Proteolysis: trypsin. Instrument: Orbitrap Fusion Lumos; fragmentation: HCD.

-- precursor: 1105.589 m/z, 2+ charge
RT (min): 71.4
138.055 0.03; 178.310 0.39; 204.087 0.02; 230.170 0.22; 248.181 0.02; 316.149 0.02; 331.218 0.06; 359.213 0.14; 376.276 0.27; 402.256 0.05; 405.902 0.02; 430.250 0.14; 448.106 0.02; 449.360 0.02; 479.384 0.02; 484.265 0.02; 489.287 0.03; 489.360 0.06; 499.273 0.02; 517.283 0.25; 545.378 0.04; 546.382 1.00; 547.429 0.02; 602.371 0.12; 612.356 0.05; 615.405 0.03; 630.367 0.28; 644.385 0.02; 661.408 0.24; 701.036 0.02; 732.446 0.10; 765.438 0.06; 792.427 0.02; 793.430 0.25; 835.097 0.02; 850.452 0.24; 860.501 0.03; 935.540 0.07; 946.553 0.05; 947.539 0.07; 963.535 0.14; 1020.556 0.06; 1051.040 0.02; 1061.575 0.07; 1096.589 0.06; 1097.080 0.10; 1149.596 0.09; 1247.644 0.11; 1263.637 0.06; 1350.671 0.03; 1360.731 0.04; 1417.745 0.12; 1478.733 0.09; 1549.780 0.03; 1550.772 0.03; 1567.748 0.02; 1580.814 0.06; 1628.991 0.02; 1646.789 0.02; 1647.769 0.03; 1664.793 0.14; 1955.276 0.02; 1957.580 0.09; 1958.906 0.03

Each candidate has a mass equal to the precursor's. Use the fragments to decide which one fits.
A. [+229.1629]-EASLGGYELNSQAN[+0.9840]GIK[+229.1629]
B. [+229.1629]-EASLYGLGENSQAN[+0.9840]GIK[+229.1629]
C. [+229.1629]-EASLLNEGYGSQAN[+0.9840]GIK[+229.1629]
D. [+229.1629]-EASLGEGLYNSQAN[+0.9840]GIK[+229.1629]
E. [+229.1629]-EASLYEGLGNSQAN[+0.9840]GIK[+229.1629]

Choice B, [+229.1629]-EASLYGLGENSQAN[+0.9840]GIK[+229.1629]. The number of matched b and y ions is 19 for A, 26 for B, 17 for C, 19 for D and 21 for E.

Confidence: high, 99%
Peak annotations: 546.382 -> y3, 630.367 -> b4, 376.276 -> y1, 517.283 -> b3, 793.430 -> b5, 661.408 -> y4, 850.452 -> b6, 230.170 -> cleaved tag, 359.213 -> b1, 963.535 -> b7, 430.250 -> b2, 1664.793 -> b14, 602.371 -> a4, 1417.745 -> y12, 1247.644 -> y10, 732.446 -> y5, 1097.080 -> precursor-NH3^2, 1149.596 -> b9, 1478.733 -> b12, 1061.575 -> y8, 947.539 -> y7, 935.540 -> a7, 1096.589 -> precursor-H2O^2, 1020.556 -> b8, 1580.814 -> y13, 331.218 -> a1, 489.360 -> y2, 1263.637 -> b10, 765.438 -> a5, 612.356 -> b4-H2O, 402.256 -> a2, 1360.731 -> y11, 489.287 -> a3, 1647.769 -> b14-NH3, 1550.772 -> b13 iso1, 1350.671 -> b11, 1549.780 -> b13, 860.501 -> y6, 1646.789 -> b14-H2O, 499.273 -> b3-H2O, 644.385 -> y4-NH3